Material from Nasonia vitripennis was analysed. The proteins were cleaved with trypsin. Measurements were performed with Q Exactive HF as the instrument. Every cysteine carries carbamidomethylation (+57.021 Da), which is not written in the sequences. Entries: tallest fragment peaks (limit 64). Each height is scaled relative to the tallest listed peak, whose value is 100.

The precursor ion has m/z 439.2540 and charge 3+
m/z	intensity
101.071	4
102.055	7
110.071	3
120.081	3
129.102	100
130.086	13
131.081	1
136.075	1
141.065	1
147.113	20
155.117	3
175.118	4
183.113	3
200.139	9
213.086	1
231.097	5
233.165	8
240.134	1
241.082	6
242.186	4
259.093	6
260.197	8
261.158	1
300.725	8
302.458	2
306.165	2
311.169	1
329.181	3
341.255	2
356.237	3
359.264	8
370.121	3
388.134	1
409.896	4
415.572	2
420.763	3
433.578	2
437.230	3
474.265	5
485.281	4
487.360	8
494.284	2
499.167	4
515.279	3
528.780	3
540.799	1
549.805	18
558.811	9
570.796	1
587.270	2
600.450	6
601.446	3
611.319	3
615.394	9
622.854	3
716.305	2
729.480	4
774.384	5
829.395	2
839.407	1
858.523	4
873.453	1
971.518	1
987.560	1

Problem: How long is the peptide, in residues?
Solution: It contains 11 residues.

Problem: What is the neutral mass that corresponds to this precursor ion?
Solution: 1314.740 Da, calculated as (m/z − 1.00728) × 3.

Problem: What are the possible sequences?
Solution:
#1 AKEEEELKVLK 99%

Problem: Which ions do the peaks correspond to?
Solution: y1 +K (147.113); y2 +L (260.197); y3 +V (359.264); y4 +K (487.360); y5 +L (600.450); y5++ (300.725); y6 +E (729.480); y7 +E (858.523); y8 +E (987.560); y8++ (494.284); y9++ +E (558.811); y10++ +K (622.854); y10+++ (415.572); b2 +AK (200.139); b3 +E (329.181); b5 +EE (587.270); b6 +E (716.305); b7 +L (829.395); b9++ +KV (528.780); y1-H2O (129.102); y1-NH3 (130.086); y2-H2O (242.186); y3-H2O (341.255); y6-H2O++ (356.237); y7-H2O++ (420.763); y8-H2O++ (485.281); y9-H2O++ (549.805); b2-NH3 (183.113); b3-H2O (311.169); prec-NH3+++ (433.578); internal EE-CO (231.097); internal EE-H2O (241.082); internal EE (259.093); internal EEE-H2O (370.121); internal EEE (388.134); imm. E (102.055)